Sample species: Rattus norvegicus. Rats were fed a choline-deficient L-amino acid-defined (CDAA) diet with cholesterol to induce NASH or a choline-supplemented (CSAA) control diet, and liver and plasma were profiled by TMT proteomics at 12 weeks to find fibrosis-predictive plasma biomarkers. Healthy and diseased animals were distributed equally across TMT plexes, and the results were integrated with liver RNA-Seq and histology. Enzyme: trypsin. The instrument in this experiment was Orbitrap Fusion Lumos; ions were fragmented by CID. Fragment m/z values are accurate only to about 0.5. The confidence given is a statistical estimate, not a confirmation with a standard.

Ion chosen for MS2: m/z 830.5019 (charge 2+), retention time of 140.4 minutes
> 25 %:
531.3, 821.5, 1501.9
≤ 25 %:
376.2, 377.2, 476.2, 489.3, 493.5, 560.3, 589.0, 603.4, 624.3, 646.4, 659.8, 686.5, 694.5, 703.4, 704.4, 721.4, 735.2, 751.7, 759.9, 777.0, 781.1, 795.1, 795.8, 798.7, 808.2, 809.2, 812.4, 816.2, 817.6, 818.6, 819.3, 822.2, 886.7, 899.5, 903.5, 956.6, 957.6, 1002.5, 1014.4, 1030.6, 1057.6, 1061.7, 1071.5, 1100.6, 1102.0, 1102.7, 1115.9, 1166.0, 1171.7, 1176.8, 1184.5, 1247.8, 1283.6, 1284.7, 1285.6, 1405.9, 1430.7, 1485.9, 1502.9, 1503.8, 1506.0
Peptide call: [Acetyl]-VLSAADK[TMT6plex]TNIK[TMT6plex]
How sure: very strong, 99%
Runners-up: none close
Chemical formula: C68[13C]8H132N16[15N]2O22
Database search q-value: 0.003
Fragment ions: {"y5^2+": 531.3, "precursor-H2O^2+": 821.5, "y10-NH3": 1501.9, "y9^2+": 703.4, "y6^2+": 589.0, "b10": 1284.7, "y1": 376.2, "y10-NH3 M+1": 1502.9, "y10^2+": 759.9, "b9": 1171.7, "b8": 1057.6, "y8^2+": 659.8, "y6": 1176.8, "b7": 956.6, "y7": 1247.8, "y3": 603.4, "y2": 489.3, "y7^2+": 624.3, "y9": 1405.9, "b10 M+1": 1285.6, "y5": 1061.7, "y4-H2O": 686.5}